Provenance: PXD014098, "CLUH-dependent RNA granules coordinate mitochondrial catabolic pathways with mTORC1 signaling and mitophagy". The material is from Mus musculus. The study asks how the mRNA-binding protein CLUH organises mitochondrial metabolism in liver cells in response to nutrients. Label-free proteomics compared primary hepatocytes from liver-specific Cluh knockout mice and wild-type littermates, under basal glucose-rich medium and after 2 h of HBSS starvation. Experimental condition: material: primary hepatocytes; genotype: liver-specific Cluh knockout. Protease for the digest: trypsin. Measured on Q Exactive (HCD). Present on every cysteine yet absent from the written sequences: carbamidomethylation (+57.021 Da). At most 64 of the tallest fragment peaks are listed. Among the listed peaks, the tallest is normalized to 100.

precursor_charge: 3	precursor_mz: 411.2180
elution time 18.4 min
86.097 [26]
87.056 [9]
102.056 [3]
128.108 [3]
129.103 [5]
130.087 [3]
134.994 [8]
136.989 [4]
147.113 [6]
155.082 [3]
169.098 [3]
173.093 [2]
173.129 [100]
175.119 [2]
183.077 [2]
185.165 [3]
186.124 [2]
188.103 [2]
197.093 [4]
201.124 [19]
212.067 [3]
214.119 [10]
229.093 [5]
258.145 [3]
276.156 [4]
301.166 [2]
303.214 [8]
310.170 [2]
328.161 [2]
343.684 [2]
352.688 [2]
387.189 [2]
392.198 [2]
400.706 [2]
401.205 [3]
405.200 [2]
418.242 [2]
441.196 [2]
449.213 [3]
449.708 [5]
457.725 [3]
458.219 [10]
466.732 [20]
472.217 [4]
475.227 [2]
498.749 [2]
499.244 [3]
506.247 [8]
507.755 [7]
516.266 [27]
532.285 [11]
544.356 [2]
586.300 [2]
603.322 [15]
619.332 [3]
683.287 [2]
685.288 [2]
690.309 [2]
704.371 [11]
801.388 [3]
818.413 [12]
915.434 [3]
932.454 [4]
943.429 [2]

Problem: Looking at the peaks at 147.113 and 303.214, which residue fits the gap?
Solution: Gap 156.101: arginine (R), residue mass 156.101.

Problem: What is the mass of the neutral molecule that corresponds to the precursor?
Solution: With 1.00728 as the proton mass, (m/z − 1.00728) × 3 = 1230.632 Da.

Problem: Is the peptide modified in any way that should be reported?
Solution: Nope.

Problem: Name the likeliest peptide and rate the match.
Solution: VTEARENERK
Estimated probability: 0.99

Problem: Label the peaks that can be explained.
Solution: 173.129 a2; 516.266 y8(2+); 201.124 b2; 87.056 imm(N); 303.214 y2; 507.755 y8-NH3(2+); 147.113 y1; 129.103 y1-H2O; 102.056 imm(E); 401.205 b4; 130.087 y1-NH3

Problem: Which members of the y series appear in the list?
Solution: y1, y2 and y8.